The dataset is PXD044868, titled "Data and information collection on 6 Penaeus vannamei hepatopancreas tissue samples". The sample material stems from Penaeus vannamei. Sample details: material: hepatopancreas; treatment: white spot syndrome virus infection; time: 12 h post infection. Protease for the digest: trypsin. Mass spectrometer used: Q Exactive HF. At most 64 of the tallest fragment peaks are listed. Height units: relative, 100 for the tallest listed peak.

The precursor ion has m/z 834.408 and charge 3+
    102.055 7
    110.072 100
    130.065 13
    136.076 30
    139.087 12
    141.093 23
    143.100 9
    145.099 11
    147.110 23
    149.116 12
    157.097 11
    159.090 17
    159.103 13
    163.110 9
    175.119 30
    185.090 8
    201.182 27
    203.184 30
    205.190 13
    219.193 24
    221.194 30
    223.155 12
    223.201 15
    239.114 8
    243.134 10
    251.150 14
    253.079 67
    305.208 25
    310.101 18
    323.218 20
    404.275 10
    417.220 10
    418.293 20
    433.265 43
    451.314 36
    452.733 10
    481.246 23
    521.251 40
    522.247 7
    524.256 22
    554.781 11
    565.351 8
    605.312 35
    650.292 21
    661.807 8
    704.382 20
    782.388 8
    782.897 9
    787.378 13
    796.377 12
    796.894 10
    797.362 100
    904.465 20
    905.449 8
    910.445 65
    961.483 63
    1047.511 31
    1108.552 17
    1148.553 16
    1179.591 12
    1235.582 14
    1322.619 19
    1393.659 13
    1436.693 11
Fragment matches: 175.119 -> y(1), 521.251 -> y(5), 650.292 -> y(6), 797.362 -> y(7), 910.445 -> y(8), 1047.511 -> y(9), 524.256 -> y(9)²⁺, 1148.553 -> y(10), 1235.582 -> y(11), 1322.619 -> y(12), 661.807 -> y(12)²⁺, 1393.659 -> y(13), 433.265 -> b(1), 605.312 -> b(3), 704.382 -> b(4), 904.465 -> b(6), 961.483 -> b(7), 1108.552 -> b(8), 1179.591 -> b(9), 796.377 -> b(13)²⁺, 1436.693 -> b(12)-H2O, 787.378 -> b(13)-H2O²⁺, 223.155 -> internal-HI-CO, 239.114 -> internal-TH, 251.150 -> internal-HI, 102.055 -> immonium E, 110.072 -> immonium H
Suggested sequence: [+304.2054]-QGDVEAGFASSTHIFEGAMSR
Conf.: 99%
Alternative assignments: none close
PTMs: an iTRAQ 8-plex tag on the N-terminus
Explained intensity: 54%
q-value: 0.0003
Order not shown by the fragments: G2-D3, E5-A6, G17-S20